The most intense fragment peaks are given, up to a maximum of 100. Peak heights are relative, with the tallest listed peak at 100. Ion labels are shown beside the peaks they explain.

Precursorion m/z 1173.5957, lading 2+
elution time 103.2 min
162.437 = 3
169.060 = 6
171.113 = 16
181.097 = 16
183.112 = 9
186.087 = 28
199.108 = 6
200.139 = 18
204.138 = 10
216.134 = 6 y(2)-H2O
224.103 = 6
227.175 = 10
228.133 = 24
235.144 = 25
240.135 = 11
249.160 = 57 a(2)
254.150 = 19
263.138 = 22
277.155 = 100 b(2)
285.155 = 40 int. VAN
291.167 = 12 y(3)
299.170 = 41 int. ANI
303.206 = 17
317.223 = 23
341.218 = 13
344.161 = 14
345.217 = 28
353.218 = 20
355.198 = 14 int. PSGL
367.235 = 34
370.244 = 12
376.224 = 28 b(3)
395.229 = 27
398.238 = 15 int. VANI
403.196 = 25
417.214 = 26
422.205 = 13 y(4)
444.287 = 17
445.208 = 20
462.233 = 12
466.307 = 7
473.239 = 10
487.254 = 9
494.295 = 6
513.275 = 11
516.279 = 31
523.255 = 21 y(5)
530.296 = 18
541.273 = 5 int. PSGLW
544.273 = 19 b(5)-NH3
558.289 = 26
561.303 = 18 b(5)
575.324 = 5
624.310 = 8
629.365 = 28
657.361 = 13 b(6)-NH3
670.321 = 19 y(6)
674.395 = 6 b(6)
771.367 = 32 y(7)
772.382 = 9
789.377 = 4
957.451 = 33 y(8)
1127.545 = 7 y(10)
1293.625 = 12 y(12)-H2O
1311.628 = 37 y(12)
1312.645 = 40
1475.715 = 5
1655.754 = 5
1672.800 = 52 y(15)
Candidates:
- LYVANIPTYPSGLWTFTMGSK	confident, 99%
Mods: none | Theoretical neutral mass: 2345.1766 Da | Precursor mass error: +0.1 ppm | Explained intensity: 45% | Species: Priestia megaterium | Measured neutral mass: 2345.177 Da | Stretches of unproven order: L1-Y2, A4-N5, P7-Y9, P10-S11, G12-L13, G19-K21

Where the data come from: Taxonomy: Priestia megaterium NBRC 15308 = ATCC 14581. Sample conditions: strain: NBRC 15308 (ATCC 14581). enzyme=trypsin. The mass spectrometer used for acquisition was Q Exactive.